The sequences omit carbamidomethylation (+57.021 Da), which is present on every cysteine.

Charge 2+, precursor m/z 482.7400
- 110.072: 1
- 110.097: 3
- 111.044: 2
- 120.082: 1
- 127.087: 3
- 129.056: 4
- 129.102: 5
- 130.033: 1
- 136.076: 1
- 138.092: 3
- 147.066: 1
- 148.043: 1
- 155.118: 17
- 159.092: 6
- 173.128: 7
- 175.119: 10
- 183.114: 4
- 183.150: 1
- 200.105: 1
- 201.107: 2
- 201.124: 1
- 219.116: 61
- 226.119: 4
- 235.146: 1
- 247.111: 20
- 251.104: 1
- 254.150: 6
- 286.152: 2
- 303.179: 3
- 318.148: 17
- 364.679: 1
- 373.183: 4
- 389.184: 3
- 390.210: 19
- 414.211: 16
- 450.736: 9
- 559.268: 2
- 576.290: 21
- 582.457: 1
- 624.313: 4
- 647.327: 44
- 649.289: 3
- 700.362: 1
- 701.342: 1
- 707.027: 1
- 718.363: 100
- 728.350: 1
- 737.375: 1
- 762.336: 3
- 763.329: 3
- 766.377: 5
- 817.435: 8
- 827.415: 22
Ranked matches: {"M(ox)VAAWSQR": 0.90}
Mods: oxidation on M1; Molecular formula: C41H65N13O12S; Calculated monoisotopic mass: 963.4596 Da; Precursor error: +6.0 ppm; Intensity explained: 73%; Protein: Ribosyldihydronicotinamide dehydrogenase [quinone] (NQO2, P16083); Species: Homo sapiens; Measured neutral mass: 963.465 Da; Order not shown by the fragments: none
Ions assigned:
- 110.072: 1 [none]
- 110.097: 3 [none]
- 111.044: 2 [none]
- 120.082: 1 [none]
- 127.087: 3 [none]
- 129.056: 4 [none]
- 129.102: 5 [none]
- 130.033: 1 [none]
- 136.076: 1 [none]
- 138.092: 3 [none]
- 147.066: 1 [none]
- 148.043: 1 [none]
- 155.118: 17 [none]
- 159.092: 6 [immonium W]
- 173.128: 7 [none]
- 175.119: 10 [y1]
- 183.114: 4 [b2-CH4SO]
- 183.150: 1 [none]
- 200.105: 1 [none]
- 201.107: 2 [none]
- 201.124: 1 [none]
- 219.116: 61 [a2]
- 226.119: 4 [none]
- 235.146: 1 [none]
- 247.111: 20 [b2]
- 251.104: 1 [none]
- 254.150: 6 [b3-CH4SO]
- 286.152: 2 [y2-NH3]
- 303.179: 3 [y2]
- 318.148: 17 [b3]
- 364.679: 1 [none]
- 373.183: 4 [y3-NH3]
- 389.184: 3 [b4]
- 390.210: 19 [y3]
- 414.211: 16 [none]
- 450.736: 9 [precursor-CH4SO^2]
- 559.268: 2 [y4-NH3]
- 576.290: 21 [y4]
- 582.457: 1 [none]
- 624.313: 4 [none]
- 647.327: 44 [y5]
- 649.289: 3 [none]
- 700.362: 1 [none]
- 701.342: 1 [y6-NH3]
- 707.027: 1 [none]
- 718.363: 100 [y6]
- 728.350: 1 [none]
- 737.375: 1 [none]
- 762.336: 3 [none]
- 763.329: 3 [none]
- 766.377: 5 [none]
- 817.435: 8 [y7]
- 827.415: 22 [none]

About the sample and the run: This one is from Homo sapiens. Fragmented by HCD.